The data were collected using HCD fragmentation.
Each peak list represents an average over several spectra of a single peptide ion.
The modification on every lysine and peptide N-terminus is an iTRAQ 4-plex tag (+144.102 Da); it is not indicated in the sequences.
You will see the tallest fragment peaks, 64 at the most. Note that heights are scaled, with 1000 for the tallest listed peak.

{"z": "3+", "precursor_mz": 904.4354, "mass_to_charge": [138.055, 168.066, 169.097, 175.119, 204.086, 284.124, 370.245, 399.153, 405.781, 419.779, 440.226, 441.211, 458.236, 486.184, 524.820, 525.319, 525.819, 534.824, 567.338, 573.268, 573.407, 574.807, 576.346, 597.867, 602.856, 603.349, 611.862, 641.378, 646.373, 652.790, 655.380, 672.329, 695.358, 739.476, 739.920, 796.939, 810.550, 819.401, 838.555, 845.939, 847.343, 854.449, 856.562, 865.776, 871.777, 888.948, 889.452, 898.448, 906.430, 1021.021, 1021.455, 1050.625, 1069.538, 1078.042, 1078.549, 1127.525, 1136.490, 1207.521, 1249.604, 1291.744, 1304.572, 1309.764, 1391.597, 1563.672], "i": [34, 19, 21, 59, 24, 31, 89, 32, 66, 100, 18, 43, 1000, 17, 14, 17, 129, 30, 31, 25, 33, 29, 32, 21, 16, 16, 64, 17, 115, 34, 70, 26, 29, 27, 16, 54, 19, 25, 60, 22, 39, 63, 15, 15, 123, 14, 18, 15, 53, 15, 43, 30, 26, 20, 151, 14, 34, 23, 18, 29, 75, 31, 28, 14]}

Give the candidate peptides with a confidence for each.
RKPS(+79.97)VPDTASPADDSFVDPGER (99%)

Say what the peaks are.
175.119 = y1; 458.236 = y4; 573.268 = y5; 672.329 = y6; 819.401 = y7; 906.430 = y8; 1021.455 = y9; 1136.490 = y10; 1207.521 = y11; 1304.572 = y12; 652.790 = y12(2+); 1391.597 = y13; 1563.672 = y15; 573.407 = b2; 574.807 = b7(2+); 1127.525 = b18(2+); 440.226 = y4-18; 441.211 = y4-17; 739.476 = b4-98; 370.245 = b4-98(2+); 838.555 = b5-98; 419.779 = b5-98(2+); 1050.625 = b7-98; 525.819 = b7-98(2+); 576.346 = b8-98(2+); 611.862 = b9-98(2+); 655.380 = b10-98(2+); 695.358 = b10-18(2+); 796.939 = b13-98(2+); 854.449 = b14-98(2+); 1021.021 = b17-98(2+); 1078.549 = b18-98(2+); 871.777 = p-98(3+); 169.097 = int PA; 284.124 = int PAD; 399.153 = int PADD; 486.184 = int PADDS

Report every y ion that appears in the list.
y1, y4, y5, y6, y7, y8, y9, y10, y11, y12, y13 and y15.